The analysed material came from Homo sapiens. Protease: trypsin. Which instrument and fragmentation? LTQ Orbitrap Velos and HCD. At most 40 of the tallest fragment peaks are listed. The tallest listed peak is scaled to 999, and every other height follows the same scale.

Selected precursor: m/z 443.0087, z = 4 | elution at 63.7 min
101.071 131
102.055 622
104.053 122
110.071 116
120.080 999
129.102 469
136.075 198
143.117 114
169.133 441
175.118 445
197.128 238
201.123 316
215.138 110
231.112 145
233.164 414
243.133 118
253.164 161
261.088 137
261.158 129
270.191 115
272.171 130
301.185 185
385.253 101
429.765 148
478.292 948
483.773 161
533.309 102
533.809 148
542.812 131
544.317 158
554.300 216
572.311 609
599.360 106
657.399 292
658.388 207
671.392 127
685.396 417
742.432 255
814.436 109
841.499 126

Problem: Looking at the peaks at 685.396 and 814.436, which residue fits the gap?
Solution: The peaks are 129.040 apart, matching glutamate (E) with residue mass 129.043.

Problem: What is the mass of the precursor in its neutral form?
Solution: The value is 1768.006 Da, the product of (m/z − 1.00728) and 4.

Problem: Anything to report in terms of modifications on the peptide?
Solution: No, nothing to report.

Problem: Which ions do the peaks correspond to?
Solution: {"y1 +R": 175.12, "y2 +P": 272.17, "y3 +L": 385.25, "y7²⁺": 429.77, "y8²⁺ +P": 478.29, "y9²⁺ +E": 542.81, "y10²⁺ +L": 599.36, "b2 +LR": 270.19, "b5 +QSS": 572.31, "b6 +L": 685.40, "b7 +E": 814.44, "y5-NH3": 671.39, "y6-NH3": 742.43, "y7-NH3": 841.50, "y9-H2O²⁺": 533.81, "b2-NH3": 253.16, "b5-H2O": 554.30, "a5": 544.32, "a6": 657.40, "internal PV-CO": 169.13, "internal PV": 197.13, "internal SL": 201.12, "internal LE-CO": 215.14, "internal LE": 243.13, "imm(Q)": 101.07, "imm(E)": 102.06, "imm(F)": 120.08}

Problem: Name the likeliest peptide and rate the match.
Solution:
1. LRQSSLEPVAFRLPR (confidence 0.99)

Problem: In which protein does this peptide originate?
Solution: Coronin-7 (CORO7, P57737), residues 803 to 817.

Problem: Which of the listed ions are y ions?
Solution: y1, y2, y3, y7, y8, y9 and y10.